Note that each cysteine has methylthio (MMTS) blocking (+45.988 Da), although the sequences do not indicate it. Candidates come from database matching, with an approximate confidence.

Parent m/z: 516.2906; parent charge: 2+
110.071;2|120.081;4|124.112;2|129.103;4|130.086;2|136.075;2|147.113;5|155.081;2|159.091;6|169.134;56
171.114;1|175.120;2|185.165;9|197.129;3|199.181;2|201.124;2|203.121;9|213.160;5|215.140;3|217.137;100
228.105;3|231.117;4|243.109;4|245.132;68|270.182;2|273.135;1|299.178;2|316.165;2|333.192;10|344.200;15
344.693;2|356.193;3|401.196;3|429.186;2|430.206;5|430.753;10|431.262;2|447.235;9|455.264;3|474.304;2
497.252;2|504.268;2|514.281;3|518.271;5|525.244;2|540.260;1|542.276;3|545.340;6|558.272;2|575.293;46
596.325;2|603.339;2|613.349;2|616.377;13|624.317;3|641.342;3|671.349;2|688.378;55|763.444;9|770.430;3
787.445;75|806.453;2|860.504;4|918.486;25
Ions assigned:
m/z 147.11: y1
m/z 333.19: y2
m/z 447.24: y3
m/z 518.27: y4
m/z 575.29: y5
m/z 688.38: y6
m/z 344.69: y6^2
m/z 787.45: y7
m/z 918.49: y8
m/z 245.13: b2
m/z 344.20: b3
m/z 129.10: y1-H2O
m/z 130.09: y1-NH3
m/z 316.17: y2-NH3
m/z 430.21: y3-NH3
m/z 558.27: y5-NH3
m/z 671.35: y6-NH3
m/z 217.14: a2
m/z 171.11: internal LG
m/z 185.17: internal VL-CO
m/z 203.12: internal MV-CO
m/z 213.16: internal VL
m/z 231.12: internal MV
m/z 243.11: internal GAN
m/z 270.18: internal VLG
m/z 356.19: internal LGAN
m/z 429.19: internal GANW
m/z 159.09: Imm-W
ID: IMVLGANWK
Assignment confidence: very high
Modifications: none
Molecular formula: C48H78N12O11S
Theoretical neutral mass: 1030.5634 Da
Precursor mass error: +3.2 ppm
Backbone bonds with an ion: 8 of 8
Protein match: SEC14-like protein 2 (Sec14l2, Q99MS0)
Residues: 217-225
Protein's organism: Rattus norvegicus
Measured neutral mass: 1030.567 Da
Stretches of unproven order: none

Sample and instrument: Organism of origin: Rattus norvegicus. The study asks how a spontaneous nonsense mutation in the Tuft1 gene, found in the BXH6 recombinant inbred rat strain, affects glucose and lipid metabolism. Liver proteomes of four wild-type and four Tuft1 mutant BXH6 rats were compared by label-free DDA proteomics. Sample conditions: strain: BXH6 recombinant inbred; material: liver; genotype: Tuft1 nonsense mutant. Proteolytic enzyme: trypsin. Tandem mass spectra were obtained on Orbitrap Exploris 480 by means of HCD fragmentation.